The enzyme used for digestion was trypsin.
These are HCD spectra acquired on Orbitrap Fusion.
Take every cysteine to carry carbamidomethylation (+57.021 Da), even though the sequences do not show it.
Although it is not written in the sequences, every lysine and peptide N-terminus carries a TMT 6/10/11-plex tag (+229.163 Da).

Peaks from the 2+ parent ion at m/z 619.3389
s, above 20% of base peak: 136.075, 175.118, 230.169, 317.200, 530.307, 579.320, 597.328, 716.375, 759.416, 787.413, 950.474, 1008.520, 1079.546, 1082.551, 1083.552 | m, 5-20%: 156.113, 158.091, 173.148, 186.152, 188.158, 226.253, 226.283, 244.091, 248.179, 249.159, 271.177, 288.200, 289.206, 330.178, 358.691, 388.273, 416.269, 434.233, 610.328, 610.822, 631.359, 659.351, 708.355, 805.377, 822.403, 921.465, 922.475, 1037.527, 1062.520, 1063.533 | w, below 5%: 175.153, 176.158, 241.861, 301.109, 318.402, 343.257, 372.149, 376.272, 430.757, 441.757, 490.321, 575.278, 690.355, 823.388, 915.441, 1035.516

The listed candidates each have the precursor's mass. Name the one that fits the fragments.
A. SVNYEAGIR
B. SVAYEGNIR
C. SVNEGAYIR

C = SVNEGAYIR. How many b and y ions match? 9 for A, 7 for B and 13 for C.

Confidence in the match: 0.99
What each peak is:
175.118	y(1)+
288.200	y(2)+
579.320	y(5)+
708.355	y(6)+
822.403	y(7)+
921.465	y(8)+
317.200	b(1)+
416.269	b(2)+
530.307	b(3)+
659.351	b(4)+
716.375	b(5)+
787.413	b(6)+
950.474	b(7)+
1063.533	b(8)+
158.091	y(1)-NH3+
271.177	y(2)-NH3+
434.233	y(3)-NH3+
690.355	y(6)-H2O+
805.377	y(7)-NH3+
289.206	a(1)+
388.273	a(2)+
631.359	a(4)+
759.416	a(6)+
922.475	a(7)+
610.328	parent-H2O++
610.822	parent-NH3++
244.091	internal NE
372.149	internal NEGA
136.075	Y immonium
230.169	cleaved tag